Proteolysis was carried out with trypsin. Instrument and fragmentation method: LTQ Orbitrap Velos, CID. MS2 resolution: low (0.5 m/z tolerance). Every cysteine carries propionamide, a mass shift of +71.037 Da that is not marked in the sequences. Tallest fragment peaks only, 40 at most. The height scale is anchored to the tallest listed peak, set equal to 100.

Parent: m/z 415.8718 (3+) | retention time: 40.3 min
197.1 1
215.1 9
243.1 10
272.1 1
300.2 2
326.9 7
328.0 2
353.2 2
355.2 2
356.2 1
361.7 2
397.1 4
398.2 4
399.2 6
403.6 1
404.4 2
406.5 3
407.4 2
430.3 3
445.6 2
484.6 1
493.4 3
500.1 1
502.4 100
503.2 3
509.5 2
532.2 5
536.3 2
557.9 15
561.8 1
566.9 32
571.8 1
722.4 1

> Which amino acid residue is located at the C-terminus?
R, arginine.

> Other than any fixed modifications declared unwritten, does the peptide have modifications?
None.

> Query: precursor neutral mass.
(m/z − 1.00728) × 3 = 1244.594 Da.

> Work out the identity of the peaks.
502.4 -> y8^2 | 566.9 -> y9^2 | 557.9 -> y9-H2O^2 | 243.1 -> b2 | 215.1 -> a2 | 493.4 -> y8-H2O^2 | 430.3 -> y6^2

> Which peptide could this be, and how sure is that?
- LEGSHWDFVR | almost certain

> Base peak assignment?
That peak, m/z 502.4, is y8^2: the last 8 residues (GSHWDFVR), charge 2+.

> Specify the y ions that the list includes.
y6, y8 and y9.